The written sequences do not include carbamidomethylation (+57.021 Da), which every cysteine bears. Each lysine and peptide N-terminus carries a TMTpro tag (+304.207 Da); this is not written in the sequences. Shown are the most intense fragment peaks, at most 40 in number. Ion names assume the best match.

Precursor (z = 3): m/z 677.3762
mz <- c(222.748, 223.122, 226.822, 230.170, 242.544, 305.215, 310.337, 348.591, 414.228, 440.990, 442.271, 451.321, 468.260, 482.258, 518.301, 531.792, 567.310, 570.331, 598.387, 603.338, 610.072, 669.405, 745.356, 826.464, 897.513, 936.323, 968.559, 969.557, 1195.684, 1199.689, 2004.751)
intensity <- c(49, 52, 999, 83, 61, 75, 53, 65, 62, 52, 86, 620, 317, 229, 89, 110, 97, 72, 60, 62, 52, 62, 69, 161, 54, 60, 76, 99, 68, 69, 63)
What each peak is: 305.215 intact tag | 442.271 b1 | 451.321 y1 | 482.258 b5(2+) | 531.792 b6(2+) | 567.310 b7(2+) | 570.331 b2 | 598.387 y2 | 897.513 y6 | 968.559 y7
Best hit: HQQQHVAAGGNFK
Match confidence: confident, 99%
PTMs: only the fixed ones
Theoretical neutral mass: 2029.1103 Da
Precursor mass error: -1.7 ppm
Matched intensity: 36%
Bonds covered: 7 of 12
Protein: Uncharacterized protein (Bd3181, Q6MIH6)
Residues: 138-150
Protein's organism: Bdellovibrio bacteriovorus
Order not fixed by the main ion series: Q3-H5, A8-N11

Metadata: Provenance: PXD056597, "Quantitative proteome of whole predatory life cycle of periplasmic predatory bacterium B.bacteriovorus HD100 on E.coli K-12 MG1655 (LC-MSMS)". Sampled organism(s): Bdellovibrio bacteriovorus HD100. Sample details: strain: HD100 and K-12 MG1655; material: cell pellet; genotype: wild type; medium: Ca/HEPES buffer. Protein cleavage by trypsin. Spectra were acquired on Orbitrap Fusion Lumos.